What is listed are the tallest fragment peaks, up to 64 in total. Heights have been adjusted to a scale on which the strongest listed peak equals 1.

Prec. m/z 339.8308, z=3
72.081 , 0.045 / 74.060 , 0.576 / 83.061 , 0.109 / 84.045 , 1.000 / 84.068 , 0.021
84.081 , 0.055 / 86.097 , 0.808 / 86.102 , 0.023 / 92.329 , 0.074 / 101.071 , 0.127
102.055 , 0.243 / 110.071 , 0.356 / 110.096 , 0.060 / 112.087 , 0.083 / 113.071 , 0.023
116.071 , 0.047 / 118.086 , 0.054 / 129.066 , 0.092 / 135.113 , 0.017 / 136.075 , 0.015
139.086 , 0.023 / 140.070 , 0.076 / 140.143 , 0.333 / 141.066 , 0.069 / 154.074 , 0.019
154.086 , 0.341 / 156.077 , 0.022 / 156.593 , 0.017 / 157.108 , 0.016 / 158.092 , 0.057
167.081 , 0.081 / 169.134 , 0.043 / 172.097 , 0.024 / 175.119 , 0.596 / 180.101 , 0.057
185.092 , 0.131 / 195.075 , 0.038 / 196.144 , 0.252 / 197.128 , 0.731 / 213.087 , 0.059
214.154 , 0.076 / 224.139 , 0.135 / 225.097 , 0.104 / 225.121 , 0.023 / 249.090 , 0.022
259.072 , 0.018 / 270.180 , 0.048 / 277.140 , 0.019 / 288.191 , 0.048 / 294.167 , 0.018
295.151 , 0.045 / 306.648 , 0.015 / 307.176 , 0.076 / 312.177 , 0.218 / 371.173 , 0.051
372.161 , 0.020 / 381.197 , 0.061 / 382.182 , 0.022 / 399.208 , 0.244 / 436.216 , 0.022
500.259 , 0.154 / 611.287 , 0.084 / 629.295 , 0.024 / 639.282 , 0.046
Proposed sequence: QLM[Oxidation]ETSHR - 0.99
PTMs: oxidation on M3 | Chemical formula: C40H68N14O15S | Calculated monoisotopic mass: 1016.4709 Da | Mass error: -0.4 ppm | Explained intensity: 60% | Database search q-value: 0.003 | Precursor neutral mass: 1016.471 Da
Ion assignments: {"immonium T": 74.060, "immonium E-H2O": 84.045, "immonium L/I": 86.097, "a1": 101.071, "immonium E": 102.055, "immonium H": 110.071, "immonium R-NH3": 112.087, "y2(2+)": 156.593, "y1-H2O": 157.108, "y1-NH3": 158.092, "y1": 175.119, "a2": 214.154, "b2-H2O": 224.139, "b2-NH3": 225.121, "y2-H2O": 294.167, "y2-NH3": 295.151, "y2": 312.177, "b3-H2O": 371.173, "b3-NH3": 372.161, "y3-H2O": 381.197, "y3-NH3": 382.182, "y3": 399.208, "y7-H2O(2+)": 436.216, "y4": 500.259, "y5-H2O": 611.287, "y5": 629.295}

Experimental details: Protein digestion was performed with trypsin. Precursors were fragmented using HCD.